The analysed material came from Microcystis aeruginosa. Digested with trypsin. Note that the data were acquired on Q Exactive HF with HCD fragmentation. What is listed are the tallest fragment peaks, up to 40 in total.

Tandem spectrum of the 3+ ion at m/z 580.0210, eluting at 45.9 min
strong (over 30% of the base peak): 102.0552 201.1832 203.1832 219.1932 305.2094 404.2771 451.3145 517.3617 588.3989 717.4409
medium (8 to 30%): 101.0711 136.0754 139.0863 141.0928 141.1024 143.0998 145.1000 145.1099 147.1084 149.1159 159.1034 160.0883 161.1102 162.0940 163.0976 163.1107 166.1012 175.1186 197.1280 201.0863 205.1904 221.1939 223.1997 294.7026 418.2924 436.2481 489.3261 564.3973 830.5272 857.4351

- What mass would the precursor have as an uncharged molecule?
  Neutral mass = 3 × (m/z − 1.00728) = 1737.041 Da.

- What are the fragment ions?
  451.31 y1 +K[iTRAQ8plex]
564.40 y2 +L
404.28 b1 +[iTRAQ8plex]-V
517.36 b2 +I
588.40 b3 +A
717.44 b4 +E
830.53 b5 +L
102.06 imm. E
305.21 cleaved tag

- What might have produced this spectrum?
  {"[iTRAQ8plex]-VIAELTENLK[iTRAQ8plex]": "99%"}

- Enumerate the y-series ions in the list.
  y1 and y2.

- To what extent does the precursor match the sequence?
  Calculated m/z: 580.0239; error: -4.9 ppm.

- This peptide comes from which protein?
  Tritium exchange subunit (MAE_45040, B0JTM3), residues 38 to 47.